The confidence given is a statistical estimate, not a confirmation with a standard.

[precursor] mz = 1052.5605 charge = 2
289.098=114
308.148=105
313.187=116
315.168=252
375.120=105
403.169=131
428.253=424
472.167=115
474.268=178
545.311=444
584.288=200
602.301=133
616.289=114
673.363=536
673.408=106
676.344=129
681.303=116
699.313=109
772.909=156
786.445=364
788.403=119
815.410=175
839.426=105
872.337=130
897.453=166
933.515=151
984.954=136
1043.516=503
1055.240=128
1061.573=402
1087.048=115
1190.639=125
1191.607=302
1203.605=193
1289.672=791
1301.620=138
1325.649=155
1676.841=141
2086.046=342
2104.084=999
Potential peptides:
#1 NTVLC(pam)NVVEQFLQADLAR (99%)
Theoretical neutral mass: 2103.0783 Da | Matched intensity: 70% | From protein: E3 ubiquitin/ISG15 ligase TRIM25 (TRIM25, Q14258) | Taxon: Homo sapiens | Residues the ladder does not order: N1-V3, N6-V7, D15-R18
Fragment assignments:
289.098=114 "internal-C(pam)N"
308.148=105 "unknown"
313.187=116 "internal-NVV"
315.168=252 "b3"
375.120=105 "unknown"
403.169=131 "unknown"
428.253=424 "b4"
472.167=115 "unknown"
474.268=178 "y4"
545.311=444 "y5"
584.288=200 "b5-H2O"
602.301=133 "b5"
616.289=114 "unknown"
673.363=536 "y6"
673.408=106 "unknown"
676.344=129 "unknown"
681.303=116 "unknown"
699.313=109 "b6-NH3"
772.909=156 "unknown"
786.445=364 "y7"
788.403=119 "unknown"
815.410=175 "b7"
839.426=105 "unknown"
872.337=130 "unknown"
897.453=166 "b8-NH3"
933.515=151 "y8"
984.954=136 "unknown"
1043.516=503 "b9"
1055.240=128 "unknown"
1061.573=402 "y9"
1087.048=115 "unknown"
1190.639=125 "y10"
1191.607=302 "unknown"
1203.605=193 "unknown"
1289.672=791 "y11"
1301.620=138 "b11-NH3"
1325.649=155 "unknown"
1676.841=141 "y14"
2086.046=342 "unknown"
2104.084=999 "parent"

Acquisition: The analysed material came from Homo sapiens. Conditions of this sample: material: cerebral cortex; clinical group: chronic traumatic encephalopathy; extract: sarkosyl-insoluble fraction. Proteolysis was carried out with trypsin. For these measurements the instrument was timsTOF Pro.